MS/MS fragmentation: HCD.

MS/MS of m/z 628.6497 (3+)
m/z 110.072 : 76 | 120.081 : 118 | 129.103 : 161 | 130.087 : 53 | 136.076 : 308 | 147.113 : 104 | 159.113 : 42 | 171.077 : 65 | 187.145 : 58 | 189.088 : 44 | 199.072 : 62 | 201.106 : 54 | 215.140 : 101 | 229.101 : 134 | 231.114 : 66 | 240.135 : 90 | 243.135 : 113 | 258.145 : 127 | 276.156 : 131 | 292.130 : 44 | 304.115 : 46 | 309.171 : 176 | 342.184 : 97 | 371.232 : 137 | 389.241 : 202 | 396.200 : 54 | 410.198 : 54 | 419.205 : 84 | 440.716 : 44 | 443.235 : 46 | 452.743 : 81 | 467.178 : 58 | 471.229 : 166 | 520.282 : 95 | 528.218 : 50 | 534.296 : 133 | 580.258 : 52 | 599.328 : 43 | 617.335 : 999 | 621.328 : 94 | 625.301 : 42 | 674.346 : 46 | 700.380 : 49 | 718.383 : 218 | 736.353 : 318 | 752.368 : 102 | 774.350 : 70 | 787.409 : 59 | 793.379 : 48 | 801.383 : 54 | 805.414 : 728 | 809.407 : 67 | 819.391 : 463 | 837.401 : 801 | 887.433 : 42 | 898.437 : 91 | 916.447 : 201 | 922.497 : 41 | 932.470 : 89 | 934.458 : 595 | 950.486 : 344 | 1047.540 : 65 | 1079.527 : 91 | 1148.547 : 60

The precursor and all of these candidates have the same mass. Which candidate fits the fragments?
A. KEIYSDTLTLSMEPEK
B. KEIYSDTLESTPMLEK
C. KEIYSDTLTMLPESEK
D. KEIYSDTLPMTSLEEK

B fits best. Counting the matched b and y ions gives 12 for A, 19 for B, 12 for C and 12 for D.

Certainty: very strong
Assignments: 129.103 y1-18; 130.087 y1-17; 136.076 immonium Y; 147.113 y1; 171.077 internal ST-18; 187.145 internal TL-28; 189.088 internal ST; 201.106 internal PM-28; 215.140 internal TL; 229.101 internal PM; 240.135 b2-18; 243.135 internal EI; 258.145 b2; 276.156 y2; 304.115 internal SDT; 309.171 y5^2+; 342.184 internal PML; 371.232 b3; 389.241 y3; 410.198 b7-18^2+; 419.205 b7^2+; 443.235 internal TPML; 467.178 internal YSDT; 471.229 internal PMLE; 520.282 y4; 534.296 b4; 599.328 y5-18; 617.335 y5; 621.328 b5; 625.301 b11-18^2+; 718.383 y6; 736.353 b6; 787.409 y7-18; 805.414 y7; 809.407 a7; 819.391 b7-18; 837.401 b7; 916.447 y8-18; 922.497 a8; 932.470 b8-18; 934.458 y8; 950.486 b8; 1047.540 y9; 1079.527 b9; 1148.547 b10-18